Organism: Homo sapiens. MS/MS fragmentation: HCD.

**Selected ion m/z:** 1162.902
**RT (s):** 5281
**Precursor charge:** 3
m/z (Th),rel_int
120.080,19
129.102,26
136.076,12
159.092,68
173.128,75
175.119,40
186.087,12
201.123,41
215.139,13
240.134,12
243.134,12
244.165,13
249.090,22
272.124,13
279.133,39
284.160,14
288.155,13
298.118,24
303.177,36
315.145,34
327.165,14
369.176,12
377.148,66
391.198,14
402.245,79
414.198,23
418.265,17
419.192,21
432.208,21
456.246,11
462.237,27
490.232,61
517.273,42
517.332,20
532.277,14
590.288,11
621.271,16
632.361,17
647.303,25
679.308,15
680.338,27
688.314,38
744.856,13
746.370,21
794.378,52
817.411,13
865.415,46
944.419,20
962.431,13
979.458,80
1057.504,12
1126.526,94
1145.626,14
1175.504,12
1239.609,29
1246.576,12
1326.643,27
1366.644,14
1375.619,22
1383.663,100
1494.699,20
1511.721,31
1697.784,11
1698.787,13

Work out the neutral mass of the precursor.
3485.684 Da = 3 × (m/z − 1.00728).

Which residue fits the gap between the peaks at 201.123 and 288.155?
Difference 87.032, in line with serine (S) (residue mass 87.032).

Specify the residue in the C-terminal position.
Residue: arginine (R).

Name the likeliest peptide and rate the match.
TVSGSPTEKETEEITSLWQGSLFNANYDVQR, probability 99%

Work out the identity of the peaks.
120.080 -> immonium F | 136.076 -> immonium Y | 159.092 -> immonium W | 173.128 -> a2 | 175.119 -> y1 | 186.087 -> int. QG | 201.123 -> b2 | 215.139 -> int. IT | 243.134 -> int. EI | 288.155 -> b3 | 303.177 -> y2 | 315.145 -> int. WQ | 327.165 -> b4-H2O | 402.245 -> y3 | 414.198 -> b5-H2O | 432.208 -> b5 | 456.246 -> int. PTEK | 462.237 -> int. SLFN | 490.232 -> y8++ | 517.273 -> y4 | 679.308 -> b13-H2O++ | 680.338 -> y5 | 688.314 -> b13++ | 744.856 -> b14++ | 794.378 -> y6 | 865.415 -> y7 | 962.431 -> y8-NH3 | 979.458 -> y8 | 1126.526 -> y9 | 1239.609 -> y10 | 1246.576 -> b12 | 1326.643 -> y11 | 1366.644 -> y12-NH3 | 1375.619 -> b13 | 1383.663 -> y12 | 1494.699 -> y13-NH3 | 1511.721 -> y13

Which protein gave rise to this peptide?
LRP chaperone MESD (MESD, Q14696), residues 119 to 149.

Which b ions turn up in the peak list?
b2, b3, b5, b12, b13 and b14.

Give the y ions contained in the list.
y1, y2, y3, y4, y5, y6, y7, y8, y9, y10, y11, y12 and y13.

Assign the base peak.
At m/z 1383.663 the ion is y12, which denotes the last 12 residues (GSLFNANYDVQR), charge 1+.